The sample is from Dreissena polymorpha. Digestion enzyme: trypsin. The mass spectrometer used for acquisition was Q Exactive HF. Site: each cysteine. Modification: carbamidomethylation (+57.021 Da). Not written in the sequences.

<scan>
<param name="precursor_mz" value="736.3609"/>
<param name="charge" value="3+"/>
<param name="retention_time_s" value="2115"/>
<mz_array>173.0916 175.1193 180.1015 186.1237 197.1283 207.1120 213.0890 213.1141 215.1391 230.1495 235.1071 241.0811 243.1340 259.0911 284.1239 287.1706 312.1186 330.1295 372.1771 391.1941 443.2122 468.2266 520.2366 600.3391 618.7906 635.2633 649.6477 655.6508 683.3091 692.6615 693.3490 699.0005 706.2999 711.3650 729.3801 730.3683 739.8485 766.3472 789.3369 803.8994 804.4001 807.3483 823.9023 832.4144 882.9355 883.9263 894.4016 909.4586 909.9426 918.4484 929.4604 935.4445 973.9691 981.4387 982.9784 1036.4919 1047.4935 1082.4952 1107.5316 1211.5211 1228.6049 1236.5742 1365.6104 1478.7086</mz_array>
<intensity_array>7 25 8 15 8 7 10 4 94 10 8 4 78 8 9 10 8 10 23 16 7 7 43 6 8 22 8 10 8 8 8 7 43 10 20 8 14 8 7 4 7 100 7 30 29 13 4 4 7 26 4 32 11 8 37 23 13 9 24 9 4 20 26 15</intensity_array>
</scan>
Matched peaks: [(175.1193, "y1"), (391.1941, "y3"), (520.2366, "y4"), (635.2633, "y5"), (706.2999, "y6"), (807.3483, "y7"), (935.4445, "y8"), (468.2266, "y8^2"), (1036.4919, "y9"), (1107.5316, "y10"), (1236.5742, "y11"), (618.7906, "y11^2"), (1365.6104, "y12"), (683.3091, "y12^2"), (1478.7086, "y13"), (739.8485, "y13^2"), (803.8994, "y14^2"), (832.4144, "y15^2"), (882.9355, "y16^2"), (918.4484, "y17^2"), (982.9784, "y18^2"), (655.6508, "y18^3"), (1047.4935, "y19^2"), (243.1340, "b2"), (372.1771, "b3"), (443.2122, "b4"), (729.3801, "b7"), (789.3369, "y7-H2O"), (823.9023, "y15-NH3^2"), (909.4586, "y17-H2O^2"), (909.9426, "y17-NH3^2"), (973.9691, "y18-H2O^2"), (711.3650, "b7-H2O"), (215.1391, "a2"), (173.0916, "AT internal"), (186.1237, "GK internal"), (230.1495, "TK internal"), (241.0811, "EE-H2O internal"), (259.0911, "EE internal"), (287.1706, "TGK internal"), (312.1186, "EEA-H2O internal"), (330.1295, "EEA internal"), (804.4001, "y14^2 M+1")]
Call: LEEATGKLEEATKTADESER
Certainty: 99%
Elemental formula: C90H151N25O39; Calculated mass: 2206.0601 Da; Precursor mass error: +0.3 ppm; Explained intensity: 85%; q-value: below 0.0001; Protein: Tropomyosin (DPMN_114642, A0A9D4QRY0); Residues: 106-125; Protein's organism: Dreissena polymorpha